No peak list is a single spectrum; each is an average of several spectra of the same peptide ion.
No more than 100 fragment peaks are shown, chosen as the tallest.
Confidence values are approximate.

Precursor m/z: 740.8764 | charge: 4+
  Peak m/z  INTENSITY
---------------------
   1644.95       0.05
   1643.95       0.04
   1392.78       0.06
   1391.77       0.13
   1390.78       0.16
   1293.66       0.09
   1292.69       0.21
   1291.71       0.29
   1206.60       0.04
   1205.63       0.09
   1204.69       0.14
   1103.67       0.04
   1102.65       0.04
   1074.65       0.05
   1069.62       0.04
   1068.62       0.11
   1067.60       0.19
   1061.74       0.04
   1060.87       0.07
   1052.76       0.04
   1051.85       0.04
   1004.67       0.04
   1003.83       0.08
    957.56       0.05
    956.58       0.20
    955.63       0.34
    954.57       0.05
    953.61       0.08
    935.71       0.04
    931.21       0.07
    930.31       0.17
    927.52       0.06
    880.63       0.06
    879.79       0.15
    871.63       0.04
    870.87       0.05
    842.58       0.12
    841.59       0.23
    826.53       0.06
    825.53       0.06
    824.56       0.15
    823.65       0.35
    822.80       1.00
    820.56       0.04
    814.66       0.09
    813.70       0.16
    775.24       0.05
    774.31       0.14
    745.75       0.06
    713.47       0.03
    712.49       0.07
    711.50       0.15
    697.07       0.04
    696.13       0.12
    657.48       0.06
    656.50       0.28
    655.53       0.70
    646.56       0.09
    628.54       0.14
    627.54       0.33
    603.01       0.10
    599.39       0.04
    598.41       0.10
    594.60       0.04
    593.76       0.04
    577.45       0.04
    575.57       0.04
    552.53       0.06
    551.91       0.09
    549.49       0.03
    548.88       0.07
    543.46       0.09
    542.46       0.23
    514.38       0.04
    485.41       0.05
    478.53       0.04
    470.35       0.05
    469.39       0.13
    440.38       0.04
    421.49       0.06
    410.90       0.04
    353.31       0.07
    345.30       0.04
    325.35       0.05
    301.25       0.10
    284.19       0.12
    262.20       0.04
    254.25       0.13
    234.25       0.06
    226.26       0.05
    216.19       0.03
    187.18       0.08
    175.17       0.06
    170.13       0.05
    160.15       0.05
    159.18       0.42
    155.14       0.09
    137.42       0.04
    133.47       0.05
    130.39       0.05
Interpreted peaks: 175.17 -> y1 | 469.39 -> y3 | 598.41 -> y4 | 711.50 -> y5 | 953.61 -> y7 | 1067.60 -> y8 | 1204.69 -> y9 | 1291.71 -> y10 | 646.56 -> y10++ | 1390.78 -> y11 | 696.13 -> y11++ | 774.31 -> y13++ | 1643.95 -> y14 | 822.80 -> y14++ | 879.79 -> y15++ | 930.31 -> y16++ | 1003.83 -> y17++ | 485.41 -> b4 | 542.46 -> b5 | 655.53 -> b6 | 841.59 -> b7 | 421.49 -> b7++ | 955.63 -> b8 | 478.53 -> b8++ | 1102.65 -> b9 | 551.91 -> b9++ | 254.25 -> b2-NH3 | 514.38 -> a5 | 627.54 -> a6 | 1074.65 -> a9 | 159.18 -> imm W | 470.35 -> y3 isotope | 543.46 -> b5 isotope | 599.39 -> y4 isotope | 656.50 -> b6 isotope | 712.49 -> y5 isotope | 842.58 -> b7 isotope | 954.57 -> y7 isotope | 956.58 -> b8 isotope | 1068.62 -> y8 isotope | 1103.67 -> b9 isotope | 1205.63 -> y9 isotope | 1292.69 -> y10 isotope | 1391.77 -> y11 isotope | 1644.95 -> y14 isotope
Rank 1: RNLTGIWNFTNPGVVSHNEILEMYR, probability 0.99
Molecular formula: C132H202N38O38S
Matched intensity: 67%
Bonds covered: 18 of 24

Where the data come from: Sample from Zea mays. Ions fragmented via HCD. Fragment m/z values are accurate only to about 0.5.